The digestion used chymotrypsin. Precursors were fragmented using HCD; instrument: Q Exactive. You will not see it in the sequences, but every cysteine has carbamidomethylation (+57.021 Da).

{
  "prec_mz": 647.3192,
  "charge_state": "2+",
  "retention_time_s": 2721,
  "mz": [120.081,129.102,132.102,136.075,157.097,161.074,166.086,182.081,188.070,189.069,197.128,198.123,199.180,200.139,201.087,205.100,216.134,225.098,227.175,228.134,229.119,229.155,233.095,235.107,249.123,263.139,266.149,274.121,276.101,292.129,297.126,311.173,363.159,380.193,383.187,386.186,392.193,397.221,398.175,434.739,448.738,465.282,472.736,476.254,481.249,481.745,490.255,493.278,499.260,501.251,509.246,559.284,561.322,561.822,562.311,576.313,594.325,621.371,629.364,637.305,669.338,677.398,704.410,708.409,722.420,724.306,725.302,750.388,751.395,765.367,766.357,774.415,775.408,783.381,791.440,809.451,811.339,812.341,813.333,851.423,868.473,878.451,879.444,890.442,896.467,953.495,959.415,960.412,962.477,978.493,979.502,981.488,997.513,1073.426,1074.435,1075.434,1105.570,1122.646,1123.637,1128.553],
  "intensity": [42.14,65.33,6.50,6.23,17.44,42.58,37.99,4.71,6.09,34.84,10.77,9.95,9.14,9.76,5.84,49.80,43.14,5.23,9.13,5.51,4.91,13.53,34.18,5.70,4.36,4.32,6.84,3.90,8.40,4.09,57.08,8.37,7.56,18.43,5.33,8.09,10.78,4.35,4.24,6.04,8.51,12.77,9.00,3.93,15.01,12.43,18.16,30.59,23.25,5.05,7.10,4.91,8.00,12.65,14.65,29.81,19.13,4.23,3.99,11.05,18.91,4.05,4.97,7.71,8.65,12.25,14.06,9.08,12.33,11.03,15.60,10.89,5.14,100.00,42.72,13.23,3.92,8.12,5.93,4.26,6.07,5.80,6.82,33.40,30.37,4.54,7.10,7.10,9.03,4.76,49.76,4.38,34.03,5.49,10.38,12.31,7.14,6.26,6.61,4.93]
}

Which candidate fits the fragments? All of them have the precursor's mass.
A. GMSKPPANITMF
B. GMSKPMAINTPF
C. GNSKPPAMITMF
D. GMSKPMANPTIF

Option A. A count of matched b and y ions gives 16 for A, 8 for B, 10 for C and 7 for D.

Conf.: 99%
Marked peaks: 166.086 (y1); 297.126 (y2); 398.175 (y3); 890.442 (y8); 1105.570 (y10); 189.069 (b2); 276.101 (b3); 501.251 (b5); 669.338 (b7); 783.381 (b8); 392.193 (b8(2+)); 896.467 (b9); 448.738 (b9(2+)); 997.513 (b10); 499.260 (b10(2+)); 1128.553 (b11); 386.186 (b4-H2O); 765.367 (b8-H2O); 766.357 (b8-NH3); 383.187 (b8-H2O(2+)); 878.451 (b9-H2O); 879.444 (b9-NH3); 979.502 (b10-H2O); 490.255 (b10-H2O(2+)); 161.074 (a2); 868.473 (a9); 198.123 (internal-SK-H2O); 200.139 (internal-NI-CO); 205.100 (internal-TM-CO); 216.134 (internal-SK); 228.134 (internal-NI); 233.095 (internal-TM); 266.149 (internal-PPA); 380.193 (internal-PPAN); 493.278 (internal-PPANI); 594.325 (internal-PPANIT); 120.081 (imm. F)
Apparently also in the isolation window: SHQGVQLIDFSPCERY (3+), giving 182.081 (y1); 225.098 (b2); 509.246 (b5); 637.305 (b6); 724.306 (y5); 750.388 (b7); 811.339 (y6); 978.493 (b9)